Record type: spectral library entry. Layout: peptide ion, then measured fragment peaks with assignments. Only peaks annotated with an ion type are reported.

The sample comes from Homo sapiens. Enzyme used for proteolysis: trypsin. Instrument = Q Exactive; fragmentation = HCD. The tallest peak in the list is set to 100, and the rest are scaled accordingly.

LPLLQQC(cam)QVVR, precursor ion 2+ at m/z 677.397
101.073 15 [imm(Q)]
175.121 57 [y(1)]
183.151 63 [a(2)]
211.147 100 [b(2)]
274.192 12 [y(2)]
324.232 50 [b(3)]
612.340 12 [y(10)-NH3++]
620.854 98 [y(10)++]
661.346 29 [y(5)]
772.393 11 [y(6)-NH3]
789.416 48 [y(6)]
917.477 84 [y(7)]
1030.560 70 [y(8)]
1143.650 44 [y(9)]
1240.697 12 [y(10)]
Est. probability: 0.99

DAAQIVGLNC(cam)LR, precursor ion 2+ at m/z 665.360
101.072 26 [imm(Q)]
175.121 27 [y(1)]
187.074 46 [b(2)]
258.108 31 [b(3)]
386.170 36 [b(4)]
499.258 18 [b(5)]
562.284 15 [y(4)]
675.358 17 [y(5)]
732.391 85 [y(6)]
831.460 100 [y(7)]
944.543 50 [y(8)]
1072.592 10 [y(9)]
Est. probability: 0.99